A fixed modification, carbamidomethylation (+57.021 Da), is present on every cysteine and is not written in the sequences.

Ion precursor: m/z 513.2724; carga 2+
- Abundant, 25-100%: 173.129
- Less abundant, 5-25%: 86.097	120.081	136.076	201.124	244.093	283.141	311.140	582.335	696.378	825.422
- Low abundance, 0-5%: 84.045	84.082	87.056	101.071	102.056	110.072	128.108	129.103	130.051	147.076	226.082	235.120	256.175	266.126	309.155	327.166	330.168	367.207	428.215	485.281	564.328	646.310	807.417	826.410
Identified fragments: 256.175 y2; 485.281 y4; 582.335 y5; 696.378 y6; 825.422 y7; 201.124 b2; 330.168 b3; 367.207 y3-NH3; 564.328 y5-H2O; 807.417 y7-H2O; 173.129 a2; 226.082 EN-H2O internal; 244.093 EN internal; 309.155 PTQ-H2O internal; 327.166 PTQ internal; 428.215 PTQT internal; 84.045 E-H2O immonium; 86.097 L/I immonium; 87.056 N immonium; 101.071 Q immonium; 102.056 E immonium
ID: SIENPTQTK[+8.0142]
Conf.: 99%
Also possible: none found
Modified residues: a heavy SILAC label on K9
Formula: C36[13C]6H72N10[15N]2O17
Mass error: +2.2 ppm
Intensity explained: 75%
Measured neutral mass: 1024.530 Da
Residues whose order the peaks leave open: S1-I2, T6-Q7, T8-K9

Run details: The sample was digested using trypsin. Which instrument? Q Exactive Plus. Multiply charged fragments may be listed at their singly charged m/z, since the data were charge-deconvoluted.